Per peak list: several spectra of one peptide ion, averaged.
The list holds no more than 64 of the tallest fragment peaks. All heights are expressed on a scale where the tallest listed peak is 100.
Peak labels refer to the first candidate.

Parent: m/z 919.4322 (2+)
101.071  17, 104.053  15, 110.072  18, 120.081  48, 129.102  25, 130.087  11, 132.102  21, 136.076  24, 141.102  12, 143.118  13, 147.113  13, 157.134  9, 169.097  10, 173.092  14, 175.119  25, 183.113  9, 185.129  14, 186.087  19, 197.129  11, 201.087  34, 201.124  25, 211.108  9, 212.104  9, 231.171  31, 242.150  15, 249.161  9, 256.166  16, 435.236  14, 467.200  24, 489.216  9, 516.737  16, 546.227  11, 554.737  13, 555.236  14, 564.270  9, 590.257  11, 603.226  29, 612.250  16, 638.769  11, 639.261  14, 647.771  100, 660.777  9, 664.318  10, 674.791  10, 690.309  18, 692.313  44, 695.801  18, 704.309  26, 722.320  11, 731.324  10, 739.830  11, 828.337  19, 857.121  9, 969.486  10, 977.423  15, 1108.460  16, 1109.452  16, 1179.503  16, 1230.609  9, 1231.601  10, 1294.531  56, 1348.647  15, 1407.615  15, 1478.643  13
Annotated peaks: {"y1 +L": 132.102, "y2 +V": 231.171, "b2 +AN": 186.087, "b5 +SGH": 467.200, "b8 +PGA": 692.313, "b11 +PMG": 977.423, "b11++": 489.216, "b12 +M": 1108.460, "b12++": 554.737, "b13 +A": 1179.503, "b13++": 590.257, "b14 +D": 1294.531, "b14++": 647.771, "b15 +I": 1407.615, "b15++": 704.309, "b16 +A": 1478.643, "b16++": 739.830, "b14-H2O++": 638.769, "b14-NH3++": 639.261, "b15-NH3++": 695.801, "b16-NH3++": 731.324, "a8": 664.318, "int AP-CO": 141.102, "int IA-CO": 157.134, "int AP": 169.097, "int AE-CO": 173.092, "int IA": 185.129, "int AE": 201.087, "int PMGMAD": 603.226, "imm M": 104.053, "imm H": 110.072, "b12++ M+1": 555.236, "b12 M+1": 1109.452}
Rank 1: ANSGHPGAPMGMADIAEVL (firm)
Chemical formula: C77H124N22O26S2
Theoretical neutral mass: 1836.8499 Da
Explained intensity: 60%
Bond coverage: 11 of 18
Protein: Transketolase 2 (tktB, P33570)
Position in protein: 21-39
Organism: Escherichia coli

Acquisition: Taxonomy: Escherichia coli. The data were collected using HCD fragmentation.